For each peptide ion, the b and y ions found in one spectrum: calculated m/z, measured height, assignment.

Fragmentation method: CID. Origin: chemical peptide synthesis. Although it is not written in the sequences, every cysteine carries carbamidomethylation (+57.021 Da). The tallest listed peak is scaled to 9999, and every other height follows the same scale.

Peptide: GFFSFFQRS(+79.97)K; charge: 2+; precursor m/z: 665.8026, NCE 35
205.097 ... 400 b(2); 314.111 ... 200 y(2); 352.166 ... 1000 b(3); 373.173 ... 300 y(5)++; 439.198 ... 1000 b(4); 446.707 ... 500 y(6)++; 470.212 ... 1500 y(3); 490.223 ... 1800 y(7)++;
509.251 ... 800 b(8)++; 563.758 ... 3000 y(8)++; 586.266 ... 1500 b(5); 592.750 ... 1700 b(9)++; 598.271 ... 1400 y(4); 637.292 ... 9999 y(9)++; 733.334 ... 800 b(6); 745.339 ... 2099 y(5);
861.393 ... 900 b(7); 892.408 ... 1000 y(6); 979.440 ... 800 y(7); 1017.494 ... 1100 b(8); 1184.492 ... 300 b(9)

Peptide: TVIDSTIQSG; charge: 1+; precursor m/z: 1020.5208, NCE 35
314.207 ... 152 b(3); 404.214 ... 303 y(4); 429.234 ... 1061 b(4); 505.262 ... 454 y(5); 516.266 ... 454 b(5); 592.294 ... 606 y(6); 617.314 ... 3635 b(6); 707.321 ... 1212 y(7);
730.398 ... 6967 b(7); 820.405 ... 2575 y(8); 858.457 ... 6210 b(8); 945.489 ... 9999 b(9)

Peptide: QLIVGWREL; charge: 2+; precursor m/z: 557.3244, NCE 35
242.150 ... 1500 b(2); 261.145 ... 200 y(2); 355.234 ... 2400 b(3); 380.211 ... 800 y(6)++; 417.246 ... 2900 y(3); 427.256 ... 200 b(7)++; 436.753 ... 2800 y(7)++; 454.302 ... 1200 b(4);
491.777 ... 1700 b(8)++; 493.295 ... 200 y(8)++; 511.324 ... 500 b(5); 603.325 ... 1800 y(4); 660.346 ... 9999 y(5); 697.403 ... 300 b(6); 759.415 ... 5600 y(6); 853.504 ... 300 b(7);
872.499 ... 2400 y(7)

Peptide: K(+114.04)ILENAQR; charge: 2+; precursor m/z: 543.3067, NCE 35
175.119 ... 1500 y(1); 244.632 ... 500 y(4)++; 299.682 ... 600 b(4)++; 303.178 ... 400 y(2); 309.154 ... 200 y(5)++; 356.229 ... 2700 b(2); 356.703 ... 3501 b(5)++; 374.215 ... 9198 y(3);
392.222 ... 200 b(6)++; 456.251 ... 600 b(7)++; 469.313 ... 3000 b(3); 488.258 ... 3999 y(4); 598.356 ... 700 b(4); 617.300 ... 1999 y(5); 712.399 ... 4299 b(5); 730.384 ... 9999 y(6);
783.436 ... 400 b(6); 843.468 ... 3899 y(7); 911.495 ... 1899 b(7)

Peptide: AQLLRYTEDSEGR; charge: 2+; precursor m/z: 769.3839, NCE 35
232.140 ... 1300 y(2); 313.187 ... 400 b(3); 426.271 ... 100 b(4); 448.215 ... 6801 y(4); 545.780 ... 200 b(9)++; 556.752 ... 200 y(9)++; 563.242 ... 1700 y(5); 582.372 ... 700 b(5);
613.294 ... 200 y(10)++; 669.836 ... 300 y(11)++; 692.285 ... 400 y(6); 733.865 ... 100 y(12)++; 745.436 ... 500 b(6); 793.332 ... 700 y(7); 846.483 ... 300 b(7); 956.396 ... 1899 y(8);
975.526 ... 1899 b(8); 1090.553 ... 9999 b(9); 1177.585 ... 300 b(10); 1306.627 ... 2800 b(11); 1363.649 ... 400 b(12)

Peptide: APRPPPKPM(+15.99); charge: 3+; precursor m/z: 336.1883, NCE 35
163.103 ... 200 b(3)++; 169.097 ... 200 b(2); 211.629 ... 2099 b(4)++; 244.631 ... 100 y(4)++; 260.156 ... 1600 b(5)++; 263.106 ... 600 y(2); 293.157 ... 400 y(5)++; 308.682 ... 600 b(6)++;
325.198 ... 700 b(3); 372.729 ... 200 b(7)++; 391.201 ... 600 y(3); 419.734 ... 2900 y(7)++; 421.256 ... 300 b(8)++; 422.251 ... 1800 b(4); 468.260 ... 9999 y(8)++; 488.254 ... 6498 y(4);
585.307 ... 300 y(5)